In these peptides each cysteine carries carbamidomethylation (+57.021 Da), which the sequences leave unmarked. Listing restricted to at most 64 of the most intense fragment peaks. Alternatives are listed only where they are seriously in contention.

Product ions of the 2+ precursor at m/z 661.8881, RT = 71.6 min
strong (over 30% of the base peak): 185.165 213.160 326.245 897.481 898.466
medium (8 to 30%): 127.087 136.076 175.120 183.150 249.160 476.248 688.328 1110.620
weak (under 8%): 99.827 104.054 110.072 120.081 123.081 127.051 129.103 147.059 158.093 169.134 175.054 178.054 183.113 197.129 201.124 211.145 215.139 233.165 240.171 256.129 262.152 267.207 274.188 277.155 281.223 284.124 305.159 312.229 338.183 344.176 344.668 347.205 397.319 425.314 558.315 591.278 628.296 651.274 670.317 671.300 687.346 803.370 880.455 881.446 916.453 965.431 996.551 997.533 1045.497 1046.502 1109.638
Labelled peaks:
| m/z | ion |
|---|---|
| 158.093 | y1-NH3 |
| 169.134 | int(VP-CO) |
| 175.120 | y1 |
| 183.150 | int(PI-CO) |
| 185.165 | a2 |
| 197.129 | int(VP) |
| 211.145 | int(PI) |
| 213.160 | b2 |
| 312.229 | int(VLV) |
| 326.245 | b3 |
| 344.668 | y6++ |
| 347.205 | y3 |
| 397.319 | a4 |
| 425.314 | b4 |
| 476.248 | y4 |
| 591.278 | y5 |
| 670.317 | y6-H2O |
| 671.300 | y6-NH3 |
| 688.328 | y6 |
| 880.455 | y8-H2O |
| 881.446 | y8-NH3 |
| 898.466 | y8 |
| 997.533 | y9 |
| 1110.620 | y10 |
Rank 1: IVLVPIPN[Deamidated]ETAR (very high)
Mods: deamidation on N8; Elemental formula: C60H103N15O18; Theoretical neutral mass: 1321.7606 Da; Matched intensity: 71%; Cleavages seen: 8 of 11; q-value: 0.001; Residues whose order the peaks leave open: I1-V2, P5-I6, T10-A11

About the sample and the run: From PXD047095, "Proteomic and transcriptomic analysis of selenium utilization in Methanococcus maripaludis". Organism: Methanococcus maripaludis. Recorded for this sample: strain: JJ (DSM 2067); genome: CP026606; material: cells; medium: McSe medium. The digest was prepared with trypsin. Fragment spectra were generated by HCD and measured on Q Exactive.